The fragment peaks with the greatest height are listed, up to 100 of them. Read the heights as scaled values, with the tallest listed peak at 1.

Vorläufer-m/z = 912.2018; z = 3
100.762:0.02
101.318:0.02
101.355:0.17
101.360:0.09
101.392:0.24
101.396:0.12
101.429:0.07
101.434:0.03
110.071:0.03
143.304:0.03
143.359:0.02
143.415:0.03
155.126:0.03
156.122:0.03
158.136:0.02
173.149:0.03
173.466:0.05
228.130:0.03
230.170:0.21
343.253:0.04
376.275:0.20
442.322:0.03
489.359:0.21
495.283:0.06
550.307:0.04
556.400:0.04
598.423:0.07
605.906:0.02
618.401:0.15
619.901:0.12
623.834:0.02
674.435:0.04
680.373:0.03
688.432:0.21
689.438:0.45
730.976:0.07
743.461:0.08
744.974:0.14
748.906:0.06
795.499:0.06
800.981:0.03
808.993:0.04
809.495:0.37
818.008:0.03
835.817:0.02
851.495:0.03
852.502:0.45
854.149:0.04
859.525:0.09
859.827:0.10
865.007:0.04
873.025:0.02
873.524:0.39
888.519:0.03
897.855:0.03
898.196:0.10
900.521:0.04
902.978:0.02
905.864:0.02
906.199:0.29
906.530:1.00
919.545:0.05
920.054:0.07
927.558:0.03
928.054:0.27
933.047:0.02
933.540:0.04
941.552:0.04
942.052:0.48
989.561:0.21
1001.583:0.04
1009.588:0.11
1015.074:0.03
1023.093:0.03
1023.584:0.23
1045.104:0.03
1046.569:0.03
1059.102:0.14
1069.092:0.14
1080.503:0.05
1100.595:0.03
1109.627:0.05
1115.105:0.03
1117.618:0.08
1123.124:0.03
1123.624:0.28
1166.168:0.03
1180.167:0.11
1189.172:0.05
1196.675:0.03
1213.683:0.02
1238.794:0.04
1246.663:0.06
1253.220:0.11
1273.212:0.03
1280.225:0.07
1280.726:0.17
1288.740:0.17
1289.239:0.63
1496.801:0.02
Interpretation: [TMT6plex]-LVRPGK[TMT6plex]EHLEQHYAELK[TMT6plex] [0.99]
Calculated mass: 2733.5899 Da | Error: -2.3 ppm | Protein: Nucleoside diphosphate kinase (CTHT_0064950, G0SG41) | Organism: Chaetomium thermophilum
Fragment annotation: 376.275 is y1 +K[TMT6plex], 489.359 is y2 +L, 618.401 is y3 +E, 689.438 is y4 +A, 852.502 is y5 +Y, 989.561 is y6 +H, 495.283 is y6++, 1117.618 is y7 +Q, 1246.663 is y8 +E, 623.834 is y8++, 680.373 is y9++ +L, 1496.801 is y10 +H, 748.906 is y10++, 1069.092 is y14++, 1196.675 is y16++ +VR, 343.253 is b1 +[TMT6plex]-L, 442.322 is b2 +V, 598.423 is b3 +R, 1238.794 is b7, 619.901 is b7++, 688.432 is b8++ +H, 744.974 is b9++ +L, 809.495 is b10++ +E, 873.524 is b11++ +Q, 942.052 is b12++ +H, 1023.584 is b13++ +Y, 1059.102 is b14++ +A, 1123.624 is b15++ +E, 1180.167 is b16++ +L, 1100.595 is y7-NH3, 550.307 is y7-H2O++, 800.981 is b10-NH3++, 865.007 is b11-NH3++, 933.047 is b12-H2O++, 933.540 is b12-NH3++, 1015.074 is b13-NH3++, 1115.105 is b15-NH3++, 906.199 is parent-H2O+++, 906.530 is parent-NH3+++, 110.071 is imm(H), 230.170 is cleaved tag

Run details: The sample was taken from Thermochaetoides thermophila. Conditions of this sample: strain: CGMCC 3.17990; material: mycelium; medium: CCM medium; time: 3 days growth; temperature: 30, 50 and 55 °C mixed in one TMT set; fraction: 11. The digestion used trypsin. These are HCD spectra acquired on Q Exactive Plus.